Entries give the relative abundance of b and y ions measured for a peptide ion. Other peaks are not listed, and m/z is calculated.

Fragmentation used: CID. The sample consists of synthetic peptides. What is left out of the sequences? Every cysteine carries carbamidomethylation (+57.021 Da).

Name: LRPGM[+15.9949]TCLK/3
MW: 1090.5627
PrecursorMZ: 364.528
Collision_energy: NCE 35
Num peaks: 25
135.600 2 b2^2
147.113 32 y1
184.126 1 b3^2
210.617 5 y3^2
212.637 3 b4^2
260.197 42 y2
261.141 25 y4^2
270.192 608 b2
286.155 312 b5^2
334.659 40 y5^2
336.679 57 b6^2
363.170 1 y6^2
411.696 999 y7^2
416.694 35 b7^2
420.228 65 y3
424.267 71 b4
473.236 65 b8^2
489.747 98 y8^2
521.275 213 y4
571.302 15 b5
668.311 5 y5
672.350 2 b6
725.332 4 y6
822.385 1 y7
832.380 2 b7

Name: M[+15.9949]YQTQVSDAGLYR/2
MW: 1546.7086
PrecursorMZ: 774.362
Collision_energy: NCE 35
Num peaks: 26
311.106 131 b2
338.182 240 y2
391.196 8 y7^2
439.165 330 b3
451.266 100 y3
508.288 471 y4
540.212 176 b4
555.283 13 y10^2
579.325 786 y5
619.312 44 y11^2
668.271 292 b5
694.352 331 y6
700.844 52 y12^2
767.339 71 b6
781.384 947 y7
854.371 106 b7
880.452 999 y8
969.398 151 b8
1008.511 431 y9
1040.435 193 b9
1097.457 57 b10
1109.559 753 y10
1210.541 150 b11
1237.617 282 y11
1373.604 213 b12
1400.680 19 y12

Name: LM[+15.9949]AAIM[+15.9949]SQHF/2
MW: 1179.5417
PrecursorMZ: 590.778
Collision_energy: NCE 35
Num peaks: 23
166.086 1 y1
261.127 219 b2
303.145 62 y2
332.164 171 b3
333.139 30 y5^2
389.681 11 y6^2
403.201 163 b4
425.200 4 y7^2
431.204 20 y3
460.718 24 y8^2
508.239 112 b9^2
516.285 142 b5
518.236 214 y4
534.236 173 y9^2
663.320 96 b6
665.271 416 y5
750.352 17 b7
778.355 420 y6
849.392 332 y7
878.411 38 b8
920.429 999 y8
1015.470 4 b9
1067.465 12 y9

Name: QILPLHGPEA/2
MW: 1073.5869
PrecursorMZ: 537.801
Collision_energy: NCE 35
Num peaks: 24
219.098 6 y2
242.150 97 b2
312.161 1 y6^2
316.150 168 y3
351.719 91 b6^2
355.234 122 b3
360.687 999 y7^2
373.172 104 y4
380.229 3 b7^2
417.229 173 y8^2
428.756 7 b8^2
452.287 6 b4
473.771 10 y9^2
493.277 135 b9^2
510.231 96 y5
565.371 9 b5
623.315 27 y6
702.430 56 b6
720.367 950 y7
759.451 7 b7
833.452 284 y8
856.504 6 b8
946.536 3 y9
985.547 3 b9

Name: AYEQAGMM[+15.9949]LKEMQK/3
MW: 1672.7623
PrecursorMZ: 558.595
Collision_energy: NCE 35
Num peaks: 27
203.610 1 y3^2
235.108 79 b2
268.131 2 y4^2
275.171 3 y2
332.178 1 y5^2
364.150 21 b3
406.212 1 y3
462.238 38 y7^2
492.209 11 b4
527.758 9 y8^2
535.254 73 y4
563.246 1 b5
570.265 1 b10^2
591.788 115 y10^2
620.267 3 b6
634.786 2 b11^2
655.817 229 y11^2
663.349 2 y5
700.306 3 b12^2
720.338 999 y12^2
751.308 5 b7
764.336 2 b13^2
776.433 1 y6
801.870 44 y13^2
898.343 1 b8
923.469 3 y7
1054.509 1 y8

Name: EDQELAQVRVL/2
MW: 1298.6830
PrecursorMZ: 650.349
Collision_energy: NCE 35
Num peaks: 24
231.170 140 y2
245.077 16 b2
343.221 17 y6^2
373.135 51 b3
387.271 999 y3
399.763 4 y7^2
464.285 20 y8^2
486.340 565 y4
502.178 104 b4
528.314 98 y9^2
535.267 213 b9^2
584.801 419 b10^2
614.398 478 y5
615.262 310 b5
685.436 502 y6
686.299 302 b6
798.520 189 y7
814.358 227 b7
913.426 432 b8
927.562 99 y8
1055.621 25 y9
1069.527 376 b9
1168.596 14 b10
1170.648 7 y10

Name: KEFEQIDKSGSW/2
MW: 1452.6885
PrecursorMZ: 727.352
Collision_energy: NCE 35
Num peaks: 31
205.097 26 y1
258.145 104 b2
292.129 154 y2
340.156 11 y6^2
349.151 25 y3
388.203 102 b6^2
396.698 5 y7^2
405.213 214 b3
436.183 101 y4
460.727 4 y8^2
509.764 18 b8^2
525.249 10 y9^2
534.256 246 b4
553.280 120 b9^2
564.278 772 y5
581.791 146 b10^2
625.307 619 b11^2
662.314 221 b5
663.304 68 y11^2
679.305 782 y6
775.398 626 b6
792.389 584 y7
890.425 999 b7
920.447 322 y8
1018.520 521 b8
1049.490 245 y9
1105.552 105 b9
1162.574 200 b10
1196.558 593 y10
1249.606 105 b11
1325.601 406 y11

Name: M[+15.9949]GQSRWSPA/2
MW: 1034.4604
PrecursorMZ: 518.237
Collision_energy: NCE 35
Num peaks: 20
187.108 515 y2
205.064 17 b2
274.140 100 y3
333.123 41 b3
352.180 1 y6^2
381.671 2 b6^2
416.209 52 y7^2
420.155 12 b4
425.187 67 b7^2
444.720 5 y8^2
460.219 42 y4
473.714 119 b8^2
576.256 63 b5
616.320 26 y5
703.352 91 y6
762.335 136 b6
831.411 54 y7
849.367 999 b7
888.432 12 y8
946.420 1 b8

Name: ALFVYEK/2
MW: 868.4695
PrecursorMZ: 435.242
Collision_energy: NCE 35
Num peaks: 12
147.113 9 y1
185.128 247 b2
276.155 9 y2
332.197 69 b3
343.181 62 y5^2
431.265 1 b4
439.219 10 y3
538.287 123 y4
594.329 7 b5
685.356 999 y5
723.371 21 b6
798.440 9 y6